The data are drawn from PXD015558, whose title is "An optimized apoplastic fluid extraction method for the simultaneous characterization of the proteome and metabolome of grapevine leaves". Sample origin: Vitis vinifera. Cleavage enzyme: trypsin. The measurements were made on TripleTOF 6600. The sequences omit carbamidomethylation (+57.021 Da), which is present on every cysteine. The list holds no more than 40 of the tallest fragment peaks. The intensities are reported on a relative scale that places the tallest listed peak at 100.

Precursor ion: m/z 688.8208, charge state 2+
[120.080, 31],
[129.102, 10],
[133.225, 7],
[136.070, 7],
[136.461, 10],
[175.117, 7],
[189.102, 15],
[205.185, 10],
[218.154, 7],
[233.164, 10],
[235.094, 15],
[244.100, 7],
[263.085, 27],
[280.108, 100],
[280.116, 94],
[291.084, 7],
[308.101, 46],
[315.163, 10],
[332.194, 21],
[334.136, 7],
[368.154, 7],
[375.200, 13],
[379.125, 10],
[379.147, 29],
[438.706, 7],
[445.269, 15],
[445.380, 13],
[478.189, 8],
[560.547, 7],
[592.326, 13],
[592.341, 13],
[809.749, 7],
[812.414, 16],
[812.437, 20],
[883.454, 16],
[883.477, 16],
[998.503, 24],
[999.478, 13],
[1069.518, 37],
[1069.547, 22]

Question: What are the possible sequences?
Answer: CFADAGYFINAK
ID confidence: secure

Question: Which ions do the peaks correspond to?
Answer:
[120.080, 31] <F immonium>,
[129.102, 10] <y1-H2O>,
[133.225, 7] <n/a>,
[136.070, 7] <n/a>,
[136.461, 10] <n/a>,
[175.117, 7] <n/a>,
[189.102, 15] <n/a>,
[205.185, 10] <n/a>,
[218.154, 7] <y2>,
[233.164, 10] <n/a>,
[235.094, 15] <n/a>,
[244.100, 7] <n/a>,
[263.085, 27] <n/a>,
[280.108, 100] <a2>,
[280.116, 94] <n/a>,
[291.084, 7] <n/a>,
[308.101, 46] <b2>,
[315.163, 10] <y3-NH3>,
[332.194, 21] <y3>,
[334.136, 7] <internal-FAD>,
[368.154, 7] <n/a>,
[375.200, 13] <internal-FIN>,
[379.125, 10] <n/a>,
[379.147, 29] <b3>,
[438.706, 7] <n/a>,
[445.269, 15] <y4>,
[445.380, 13] <n/a>,
[478.189, 8] <n/a>,
[560.547, 7] <n/a>,
[592.326, 13] <n/a>,
[592.341, 13] <y5>,
[809.749, 7] <n/a>,
[812.414, 16] <n/a>,
[812.437, 20] <y7>,
[883.454, 16] <n/a>,
[883.477, 16] <y8>,
[998.503, 24] <y9>,
[999.478, 13] <n/a>,
[1069.518, 37] <y10>,
[1069.547, 22] <n/a>

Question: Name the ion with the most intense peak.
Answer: At m/z 280.108 the ion is a2, which denotes the first 2 residues (CF), charge 1+, minus CO.

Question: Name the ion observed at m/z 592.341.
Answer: m/z 592.341 = y5; the last 5 residues (FINAK), charge 1+.

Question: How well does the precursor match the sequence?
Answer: The theoretical value, m/z 688.8188, yields a relative error of +2.9 ppm.

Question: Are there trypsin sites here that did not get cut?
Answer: None were missed.